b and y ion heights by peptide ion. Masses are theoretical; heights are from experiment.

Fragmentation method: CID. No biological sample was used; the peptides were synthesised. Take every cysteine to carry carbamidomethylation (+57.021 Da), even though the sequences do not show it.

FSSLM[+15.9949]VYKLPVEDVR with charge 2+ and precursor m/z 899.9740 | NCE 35
274.187 : 0.17 y2;
322.140 : 0.02 b3;
389.214 : 0.05 y3;
414.235 : 0.07 y7^2+;
435.224 : 0.05 b4;
478.282 : 0.05 y8^2+;
518.257 : 0.14 y4;
543.289 : 0.08 b9^2+;
559.814 : 0.08 y9^2+;
582.259 : 0.11 b5;
609.348 : 0.07 y10^2+;
617.325 : 0.41 y5;
641.349 : 0.08 b11^2+;
681.328 : 0.18 b6;
682.866 : 0.18 y11^2+;
705.871 : 0.04 b12^2+;
714.378 : 1.00 y6;
739.408 : 0.17 y12^2+;
763.384 : 0.17 b13^2+;
782.924 : 0.24 y13^2+;
826.440 : 0.32 y14^2+;
827.462 : 0.83 y7;
844.391 : 0.49 b7;
955.557 : 0.30 y8;
972.486 : 0.09 b8;
1085.570 : 0.34 b9;
1118.620 : 0.54 y9;
1182.623 : 0.13 b10;
1217.689 : 0.24 y10;
1281.691 : 0.08 b11;
1364.724 : 0.05 y11;
1410.734 : 0.07 b12;
1477.808 : 0.01 y12;
1525.761 : 0.34 b13;
1564.840 : 0.01 y13;
1624.829 : 0.11 b14;
1651.872 : 0.06 y14

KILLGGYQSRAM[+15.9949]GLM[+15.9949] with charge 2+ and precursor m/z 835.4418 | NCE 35
242.186 : 0.01 b2;
279.137 : 0.02 y2;
336.159 : 0.03 y3;
355.270 : 0.06 b3;
373.234 : 0.01 b7^2+;
399.186 : 0.01 y7^2+;
437.263 : 0.01 b8^2+;
463.215 : 0.01 y8^2+;
468.354 : 0.15 b4;
483.194 : 0.04 y4;
525.376 : 0.08 b5;
554.231 : 0.06 y5;
573.258 : 0.02 y10^2+;
582.397 : 0.05 b6;
594.348 : 0.02 b11^2+;
601.768 : 0.02 y11^2+;
658.310 : 0.06 y12^2+;
667.866 : 0.23 b12^2+;
696.377 : 0.09 b13^2+;
710.332 : 0.08 y6;
714.852 : 0.13 y13^2+;
745.461 : 0.11 b7;
752.919 : 1.00 b14^2+;
771.394 : 0.95 y14^2+;
797.364 : 0.19 y7;
873.519 : 0.10 b8;
925.423 : 0.15 y8;
960.551 : 0.06 b9;
1088.486 : 0.09 y9;
1116.652 : 0.10 b10;
1145.508 : 0.20 y10;
1187.690 : 0.13 b11;
1202.529 : 0.63 y11;
1315.613 : 0.27 y12;
1334.725 : 0.08 b12;
1391.746 : 0.02 b13;
1428.697 : 0.17 y13;
1504.830 : 0.04 b14;
1541.781 : 0.04 y14

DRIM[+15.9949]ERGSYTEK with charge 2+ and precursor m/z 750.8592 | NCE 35
272.135 : 0.02 b2;
276.155 : 0.01 y2;
377.203 : 0.03 y3;
385.219 : 0.01 b3;
409.203 : 0.01 b6^2+;
420.714 : 0.01 y7^2+;
437.714 : 0.01 b7^2+;
481.230 : 0.01 b8^2+;
485.235 : 0.01 y8^2+;
532.255 : 0.03 b4;
540.266 : 0.03 y4;
562.761 : 0.03 b9^2+;
613.285 : 0.02 b10^2+;
615.295 : 0.01 y10^2+;
627.298 : 0.04 y5;
661.297 : 0.89 b5;
677.806 : 0.81 b11^2+;
684.320 : 0.16 y6;
693.346 : 1.00 y11^2+;
817.398 : 0.03 b6;
840.421 : 0.14 y7;
874.420 : 0.01 b7;
961.452 : 0.02 b8;
969.464 : 0.02 y8;
1116.499 : 0.01 y9;
1124.515 : 0.01 b9;
1229.583 : 0.01 y10;
1354.606 : 0.01 b11

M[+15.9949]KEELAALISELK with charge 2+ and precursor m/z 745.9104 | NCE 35
260.197 : 0.14 y2;
276.138 : 0.23 b2;
359.676 : 0.01 b6^2+;
387.242 : 0.18 y7^2+;
389.239 : 0.08 y3;
395.194 : 0.01 b7^2+;
405.180 : 0.20 b3;
476.271 : 0.48 y4;
479.303 : 0.01 y9^2+;
508.278 : 0.04 b9^2+;
534.223 : 0.23 b4;
543.824 : 0.02 y10^2+;
589.356 : 0.40 y5;
608.345 : 0.02 y11^2+;
616.316 : 0.05 b11^2+;
647.307 : 0.30 b5;
672.393 : 0.11 y12^2+;
672.858 : 0.11 b12^2+;
702.440 : 0.46 y6;
718.344 : 0.30 b6;
773.477 : 0.59 y7;
789.381 : 0.18 b7;
844.514 : 1.00 y8;
902.465 : 0.30 b8;
957.598 : 0.59 y9;
1015.549 : 0.33 b9;
1086.641 : 0.78 y10;
1102.581 : 0.08 b10;
1215.683 : 0.93 y11;
1231.624 : 0.18 b11;
1343.778 : 0.02 y12;
1344.708 : 0.14 b12

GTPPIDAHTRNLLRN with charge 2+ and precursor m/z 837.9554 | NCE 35
256.129 : 0.01 b3;
289.162 : 0.01 y2;
353.182 : 0.01 b4;
395.198 : 0.06 b8^2+;
402.246 : 0.01 y3;
466.266 : 0.02 b5;
512.294 : 0.05 y8^2+;
515.330 : 0.04 y4;
547.812 : 1.00 y9^2+;
581.293 : 0.02 b6;
605.326 : 0.03 y10^2+;
629.373 : 0.08 y5;
637.336 : 0.02 b12^2+;
652.330 : 0.02 b7;
710.394 : 0.12 y12^2+;
758.921 : 0.28 y13^2+;
771.929 : 0.43 b14^2+;
785.474 : 0.07 y6;
789.389 : 0.09 b8;
809.445 : 0.92 y14^2+;
886.522 : 0.01 y7;
890.437 : 0.02 b9;
1046.538 : 0.02 b10;
1094.618 : 0.04 y9;
1160.581 : 0.01 b11;
1209.645 : 0.01 y10;
1273.665 : 0.01 b12;
1322.729 : 0.01 y11;
1386.749 : 0.02 b13;
1419.781 : 0.01 y12

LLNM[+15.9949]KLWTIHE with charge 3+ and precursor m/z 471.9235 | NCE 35
143.063 : 0.01 y2^2+;
148.060 : 0.01 y1;
199.605 : 0.15 y3^2+;
227.175 : 0.08 b2;
250.129 : 0.01 y4^2+;
285.119 : 0.03 y2;
308.678 : 0.01 b5^2+;
341.218 : 0.02 b3;
343.169 : 0.02 y5^2+;
365.220 : 0.03 b6^2+;
398.203 : 0.02 y3;
399.711 : 0.01 y6^2+;
458.260 : 0.05 b7^2+;
463.758 : 0.08 y7^2+;
488.254 : 0.01 b4;
499.251 : 0.06 y4;
508.784 : 0.01 b8^2+;
537.276 : 0.04 y8^2+;
565.326 : 0.01 b9^2+;
594.298 : 1.00 y9^2+;
616.349 : 0.02 b5;
633.855 : 0.04 b10^2+;
650.840 : 0.19 y10^2+;
685.330 : 0.07 y5;
729.433 : 0.02 b6;
798.414 : 0.01 y6;
915.512 : 0.01 b7;
926.509 : 0.01 y7;
1016.560 : 0.01 b8;
1073.545 : 0.01 y8;
1129.644 : 0.01 b9

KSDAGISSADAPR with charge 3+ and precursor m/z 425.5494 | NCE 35
136.589 : 0.01 y2^2+;
166.084 : 0.01 b3^2+;
172.108 : 0.01 y3^2+;
175.119 : 0.02 y1;
201.603 : 0.01 b4^2+;
216.134 : 0.01 b2;
229.622 : 0.03 y4^2+;
230.114 : 0.01 b5^2+;
265.140 : 0.10 y5^2+;
272.172 : 0.12 y2;
286.656 : 0.04 b6^2+;
343.209 : 0.23 y3;
352.172 : 0.35 y7^2+;
373.688 : 0.04 b8^2+;
402.198 : 0.02 b4;
408.714 : 0.04 y8^2+;
437.225 : 0.01 y9^2+;
458.236 : 1.00 y4;
459.220 : 0.31 b5;
466.720 : 0.20 b10^2+;
472.743 : 0.01 y10^2+;
502.238 : 0.11 b11^2+;
529.273 : 0.22 y5;
530.257 : 0.06 y11^2+;
550.765 : 0.01 b12^2+;
572.304 : 0.30 b6;
616.305 : 0.11 y6;
659.336 : 0.11 b7;
703.337 : 0.05 y7;
746.368 : 0.08 b8;
817.405 : 0.02 b9;
873.442 : 0.01 y9;
932.432 : 0.01 b10;
1003.469 : 0.01 b11

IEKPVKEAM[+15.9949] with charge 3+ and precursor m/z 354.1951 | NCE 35
166.053 : 0.04 y1;
186.118 : 0.01 b3^2+;
234.644 : 0.01 b4^2+;
237.090 : 0.01 y2;
243.134 : 0.07 b2;
284.179 : 0.01 b5^2+;
297.152 : 0.01 y5^2+;
345.678 : 0.04 y6^2+;
348.226 : 0.10 b6^2+;
366.133 : 0.01 y3;
371.229 : 0.01 b3;
409.726 : 0.24 y7^2+;
412.747 : 0.01 b7^2+;
448.266 : 0.07 b8^2+;
468.282 : 0.01 b4;
474.247 : 1.00 y8^2+;
494.228 : 0.05 y4;
567.350 : 0.01 b5;
593.296 : 0.01 y5;
690.349 : 0.17 y6;
695.445 : 0.01 b6

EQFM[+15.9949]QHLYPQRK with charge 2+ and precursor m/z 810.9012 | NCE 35
258.108 : 0.01 b2;
303.214 : 0.02 y2;
405.177 : 0.02 b3;
409.169 : 0.01 b6^2+;
431.272 : 0.02 y3;
465.711 : 0.01 b7^2+;
471.269 : 0.01 y7^2+;
528.325 : 0.41 y4;
535.299 : 0.01 y8^2+;
547.242 : 0.01 b8^2+;
552.212 : 0.02 b4;
680.271 : 0.04 b5;
682.351 : 0.11 y10^2+;
691.389 : 0.27 y5;
737.848 : 0.16 b11^2+;
746.380 : 1.00 y11^2+;
804.473 : 0.06 y6;
817.330 : 0.01 b6;
930.414 : 0.12 b7;
941.532 : 0.06 y7;
1069.590 : 0.04 y8;
1093.477 : 0.27 b8;
1216.625 : 0.01 y9

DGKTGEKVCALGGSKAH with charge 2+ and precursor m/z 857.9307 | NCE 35
301.151 : 0.01 b3;
355.209 : 0.03 y3;
370.706 : 0.01 y8^2+;
402.198 : 0.04 b4;
442.241 : 0.01 y4;
459.220 : 0.01 b5;
499.262 : 0.02 y5;
500.256 : 0.01 y10^2+;
556.284 : 0.14 y6;
564.303 : 0.01 y11^2+;
580.292 : 0.01 b11^2+;
588.262 : 0.05 b6;
628.824 : 0.02 y12^2+;
637.314 : 0.01 b13^2+;
657.335 : 0.02 y13^2+;
669.368 : 0.08 y7;
680.830 : 0.03 b14^2+;
707.859 : 0.13 y14^2+;
716.357 : 0.06 b7;
740.405 : 0.10 y8;
744.877 : 0.11 b15^2+;
771.906 : 0.19 y15^2+;
780.396 : 0.60 b16^2+;
800.417 : 1.00 y16^2+;
815.426 : 0.09 b8;
900.436 : 0.19 y9;
975.456 : 0.04 b9;
999.504 : 0.14 y10;
1046.494 : 0.06 b10;
1127.599 : 0.11 y11;
1159.578 : 0.17 b11;
1216.599 : 0.05 b12;
1256.642 : 0.04 y12;
1273.620 : 0.03 b13;
1313.663 : 0.10 y13;
1360.653 : 0.04 b14;
1414.711 : 0.08 y14;
1488.748 : 0.11 b15;
1542.806 : 0.03 y15;
1559.785 : 0.06 b16

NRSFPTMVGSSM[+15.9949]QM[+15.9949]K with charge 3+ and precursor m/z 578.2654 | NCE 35
253.130 : 0.01 b4^2+;
271.151 : 0.02 b2;
285.125 : 0.01 y4^2+;
294.148 : 0.03 y2;
328.641 : 0.04 y5^2+;
352.180 : 0.03 b6^2+;
358.183 : 0.02 b3;
372.157 : 0.07 y6^2+;
400.667 : 0.19 y7^2+;
417.700 : 0.28 b7^2+;
422.207 : 0.04 y3;
450.202 : 0.23 y8^2+;
467.234 : 0.71 b8^2+;
495.745 : 0.27 b9^2+;
505.252 : 0.09 b4;
539.261 : 0.15 b10^2+;
566.246 : 0.74 y10^2+;
569.242 : 1.00 y4;
602.305 : 0.01 b5;
614.772 : 0.03 y11^2+;
656.274 : 0.18 y5;
656.295 : 0.18 b12^2+;
688.306 : 0.02 y12^2+;
703.352 : 0.10 b6;
720.324 : 0.05 b13^2+;
731.822 : 0.01 y13^2+;
743.306 : 0.20 y6;
793.842 : 0.27 b14^2+;
800.328 : 0.56 y7;
809.873 : 0.05 y14^2+;
834.393 : 0.26 b7;
899.396 : 0.09 y8;
933.461 : 0.10 b8;
990.483 : 0.04 b9;
1030.437 : 0.01 y9;
1077.515 : 0.01 b10;
1131.484 : 0.01 y10;
1164.547 : 0.01 b11

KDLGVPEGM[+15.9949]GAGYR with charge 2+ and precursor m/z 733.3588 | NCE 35
244.129 : 0.08 b2;
338.182 : 0.01 y2;
357.213 : 0.05 b3;
364.163 : 0.01 y7^2+;
370.203 : 0.01 b7^2+;
395.204 : 0.01 y3;
398.714 : 0.01 b8^2+;
414.235 : 0.01 b4;
466.241 : 0.01 y4;
472.231 : 0.01 b9^2+;
477.211 : 0.04 y9^2+;
513.303 : 0.39 b5;
523.262 : 0.02 y5;
526.745 : 0.01 y10^2+;
536.261 : 0.01 b11^2+;
555.256 : 0.06 y11^2+;
610.356 : 0.01 b6;
611.798 : 0.01 y12^2+;
646.303 : 0.01 b13^2+;
669.311 : 0.04 y13^2+;
670.298 : 0.01 y6;
727.319 : 0.04 y7;
739.398 : 0.01 b7;
796.420 : 0.01 b8;
856.362 : 0.01 y8;
943.455 : 0.01 b9;
953.415 : 1.00 y9;
1000.477 : 0.01 b10;
1052.483 : 0.02 y10;
1071.514 : 0.01 b11;
1109.504 : 0.06 y11;
1128.535 : 0.01 b12;
1222.589 : 0.06 y12;
1291.599 : 0.01 b13;
1337.615 : 0.05 y13